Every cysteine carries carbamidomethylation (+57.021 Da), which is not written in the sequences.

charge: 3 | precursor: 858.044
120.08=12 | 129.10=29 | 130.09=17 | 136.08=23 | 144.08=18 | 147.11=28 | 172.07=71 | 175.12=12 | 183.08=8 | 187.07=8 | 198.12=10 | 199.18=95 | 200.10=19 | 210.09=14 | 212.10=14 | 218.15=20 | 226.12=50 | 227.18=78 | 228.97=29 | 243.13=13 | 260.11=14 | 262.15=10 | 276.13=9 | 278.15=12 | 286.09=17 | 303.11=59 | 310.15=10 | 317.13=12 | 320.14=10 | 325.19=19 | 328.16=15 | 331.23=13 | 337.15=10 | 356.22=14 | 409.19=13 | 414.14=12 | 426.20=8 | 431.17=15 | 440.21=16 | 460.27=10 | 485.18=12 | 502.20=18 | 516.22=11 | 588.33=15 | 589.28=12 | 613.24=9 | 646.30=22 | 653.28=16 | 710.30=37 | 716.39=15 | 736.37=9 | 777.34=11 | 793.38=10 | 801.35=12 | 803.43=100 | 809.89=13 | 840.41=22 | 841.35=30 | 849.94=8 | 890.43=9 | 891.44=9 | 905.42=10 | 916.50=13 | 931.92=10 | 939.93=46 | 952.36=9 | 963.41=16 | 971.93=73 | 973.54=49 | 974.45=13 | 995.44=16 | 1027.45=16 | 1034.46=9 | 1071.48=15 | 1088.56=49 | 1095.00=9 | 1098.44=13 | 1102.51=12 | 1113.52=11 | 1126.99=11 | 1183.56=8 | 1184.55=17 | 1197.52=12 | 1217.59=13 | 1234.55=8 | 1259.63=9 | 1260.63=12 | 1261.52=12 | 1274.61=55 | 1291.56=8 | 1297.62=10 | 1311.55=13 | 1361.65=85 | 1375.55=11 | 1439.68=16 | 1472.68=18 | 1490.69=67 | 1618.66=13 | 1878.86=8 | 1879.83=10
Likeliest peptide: NGMQAQPQVDKNYEQMGPM(+15.99)MMK
Posterior probability: 0.90
Alternatives: NGMQAQPQVDKNYEQMGPMM(+15.99)MK (prob. 0.05)
Theoretical neutral mass: 2571.1048 Da; Intensity explained: 39%; Bond coverage: 15 of 21; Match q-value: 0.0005; Observed mass: 2571.110 Da
Ion assignments (first sequence): y16++ at 971.93; b2 at 172.07; b3 at 303.11; y16-CH4SO++ at 939.93; y6 at 710.30; y7 at 841.35; y1-H2O at 129.10; y1 at 147.11; imm(Y) at 136.08; y6-CH4SO at 646.30; internal PQV at 325.19; a2 at 144.08; b5 at 502.20; b3-NH3 at 286.09; y1-NH3 at 130.09; y17-NH3++ at 1027.45; y5 at 653.28; internal PQVD at 440.21; y16-NH3++ at 963.41; y18++ at 1071.48; internal QAQ at 328.16; b4 at 431.17; y13 at 1618.66; y11-CH4SO at 1311.55; y3 at 409.19; y9 at 1098.44; y2 at 278.15; y10-CH4SO at 1197.52; b4-NH3 at 414.14; b5-NH3 at 485.18; y10 at 1261.52; y5-CH4SO at 589.28; internal GMQ at 317.13; y11 at 1375.55; y19-NH3++ at 1126.99; y7-CH4SO at 777.34; b16++ at 931.92; b6-NH3 at 613.24; y16-CH4SO at 1878.86
Probable co-eluting peptide: ILESGEDGISQQELAK (2+, m/z 858.94): y2 at 218.15; b2 at 227.18; y3 at 331.23; b3 at 356.22; y4 at 460.27; y5 at 588.33; y7 at 803.43; y9 at 973.54; y10 at 1088.56; y12 at 1274.61; y13 at 1361.65; y14 at 1490.69

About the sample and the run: The proteins underwent trypsin digestion. The measurements used Orbitrap Exploris 480 as the mass spectrometer and HCD for fragmentation.